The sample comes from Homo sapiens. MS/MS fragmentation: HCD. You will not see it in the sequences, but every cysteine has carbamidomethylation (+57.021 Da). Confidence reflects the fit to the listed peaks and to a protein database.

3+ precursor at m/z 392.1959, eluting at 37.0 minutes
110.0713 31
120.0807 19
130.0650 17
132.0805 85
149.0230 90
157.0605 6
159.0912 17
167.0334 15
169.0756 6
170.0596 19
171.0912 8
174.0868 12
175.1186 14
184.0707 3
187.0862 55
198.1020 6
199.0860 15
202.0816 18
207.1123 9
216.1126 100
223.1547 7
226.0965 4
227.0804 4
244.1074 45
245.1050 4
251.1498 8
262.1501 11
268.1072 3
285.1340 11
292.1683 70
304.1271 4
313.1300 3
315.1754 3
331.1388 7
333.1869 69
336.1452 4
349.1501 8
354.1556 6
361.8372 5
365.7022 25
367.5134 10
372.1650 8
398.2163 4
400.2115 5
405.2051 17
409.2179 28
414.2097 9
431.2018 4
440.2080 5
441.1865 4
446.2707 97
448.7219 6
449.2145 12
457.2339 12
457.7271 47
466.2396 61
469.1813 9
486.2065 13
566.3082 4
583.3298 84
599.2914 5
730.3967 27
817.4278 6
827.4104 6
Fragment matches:
110.0713 → immonium H
120.0807 → immonium F
159.0912 → immonium W
174.0868 → int(NS-CO)
175.1186 → y1
184.0707 → int(NS-H2O)
202.0816 → int(NS)
216.1126 → a2
223.1547 → int(HI-CO)
226.0965 → b2-H2O
244.1074 → b2
251.1498 → int(HI)
262.1501 → y2
285.1340 → int(FH)
292.1683 → y5 2+
315.1754 → y3-H2O
331.1388 → int(NSF-H2O)
333.1869 → y3
349.1501 → int(NSF)
354.1556 → int(SFH-H2O)
365.7022 → y6 2+
372.1650 → int(SFH)
398.2163 → int(FHI)
400.2115 → y7-H2O 2+
409.2179 → y7 2+
446.2707 → y4
457.2339 → y8-H2O 2+
457.7271 → y8-NH3 2+
466.2396 → y8 2+
486.2065 → int(NSFH)
566.3082 → y5-NH3
583.3298 → y5
730.3967 → y6
817.4278 → y7
Suggested sequence: GWNSFHIASR (99%)
Mods: none; Elemental formula: C53H75N17O14; Calculated mass: 1173.5679 Da; Precursor error: -1.8 ppm; Explained intensity: 67%; Protein's organism: Homo sapiens; Observed mass: 1173.566 Da; Order not fixed by the main ion series: G1-W2